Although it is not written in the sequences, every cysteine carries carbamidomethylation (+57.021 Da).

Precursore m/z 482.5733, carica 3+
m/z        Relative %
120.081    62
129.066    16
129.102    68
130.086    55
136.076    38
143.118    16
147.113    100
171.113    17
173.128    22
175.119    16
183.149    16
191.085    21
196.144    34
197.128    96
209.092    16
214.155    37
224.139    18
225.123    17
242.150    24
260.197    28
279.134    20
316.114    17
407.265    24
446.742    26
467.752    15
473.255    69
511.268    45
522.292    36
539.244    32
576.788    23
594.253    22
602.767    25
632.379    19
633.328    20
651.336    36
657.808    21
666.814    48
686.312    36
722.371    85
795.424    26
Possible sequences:
* LGAQLADLHLDNK + a calcium ion in place of two protons (+37.947 Da) (site open) (40%)
Peak labels: 129.102 -> y1-H2O | 130.086 -> y1-NH3 | 143.118 -> a2 | 147.113 -> y1 | 171.113 -> b2 | 214.155 -> a3 | 224.139 -> b3-H2O | 242.150 -> b3 | 657.808 -> y12-H2O++ | 666.814 -> y12++ | 722.371 -> y6-NH3

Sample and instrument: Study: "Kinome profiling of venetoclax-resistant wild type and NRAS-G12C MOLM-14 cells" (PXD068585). Origin (species): Homo sapiens. Sample conditions: strain: MOLM-14; material: cells; genotype: NRAS G12C; extract: multiplexed kinase inhibitor bead enrichment. Proteins were cut into peptides with trypsin. Data were collected with HCD fragmentation on Q Exactive HF.